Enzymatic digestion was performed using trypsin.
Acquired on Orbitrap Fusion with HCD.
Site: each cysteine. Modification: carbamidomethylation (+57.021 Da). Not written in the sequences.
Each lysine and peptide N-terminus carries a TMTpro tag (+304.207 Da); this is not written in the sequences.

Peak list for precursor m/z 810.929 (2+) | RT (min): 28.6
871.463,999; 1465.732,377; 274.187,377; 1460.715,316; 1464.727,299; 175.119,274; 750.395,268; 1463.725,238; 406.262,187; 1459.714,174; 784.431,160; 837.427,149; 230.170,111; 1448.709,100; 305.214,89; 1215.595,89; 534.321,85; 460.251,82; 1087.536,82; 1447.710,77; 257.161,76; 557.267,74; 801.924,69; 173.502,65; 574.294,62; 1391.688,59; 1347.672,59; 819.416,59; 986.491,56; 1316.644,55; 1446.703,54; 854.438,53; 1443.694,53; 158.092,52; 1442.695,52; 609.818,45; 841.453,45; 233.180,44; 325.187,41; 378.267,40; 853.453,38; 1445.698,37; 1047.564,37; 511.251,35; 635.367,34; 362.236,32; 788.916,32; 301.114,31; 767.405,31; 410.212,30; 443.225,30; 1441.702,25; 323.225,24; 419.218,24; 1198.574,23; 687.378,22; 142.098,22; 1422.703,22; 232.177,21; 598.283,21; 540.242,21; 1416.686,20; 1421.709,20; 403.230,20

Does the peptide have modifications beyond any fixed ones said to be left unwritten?
Negative.

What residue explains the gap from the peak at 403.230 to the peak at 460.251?
Here the gap is 57.021, a match for glycine (G) with its residue mass of 57.021.

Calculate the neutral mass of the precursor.
First m/z − 1.00728, then × 2: 1619.843 Da.

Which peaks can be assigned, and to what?
175.119 (y1 +R), 274.187 (y2 +V), 403.230 (y3 +E), 460.251 (y4 +G), 574.294 (y5 +N), 687.378 (y6 +L), 784.431 (y7 +P), 871.463 (y8 +S), 986.491 (y9 +D), 1087.536 (y10 +T), 1215.595 (y11 +Q), 406.262 (b1 +T), 534.321 (b2 +Q), 635.367 (b3 +T), 750.395 (b4 +D), 837.427 (b5 +S), 1047.564 (b7 +PL), 1347.672 (b10 +NGE), 158.092 (y1-NH3), 257.161 (y2-NH3), 443.225 (y4-NH3), 557.267 (y5-NH3), 767.405 (y7-NH3), 853.453 (y8-H2O), 854.438 (y8-NH3), 1198.574 (y11-NH3), 819.416 (b5-H2O), 378.267 (a1), 801.924 (precursor-H2O++), 301.114 (int. NGE), 325.187 (int. PLN), 511.251 (int. PLNGE), 305.214 (cleaved tag)

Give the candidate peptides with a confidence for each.
TQTDSPLNGEVR 99%

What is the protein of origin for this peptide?
Vascular cell adhesion protein 1 (Vcam1, P29534), residues 349 to 360.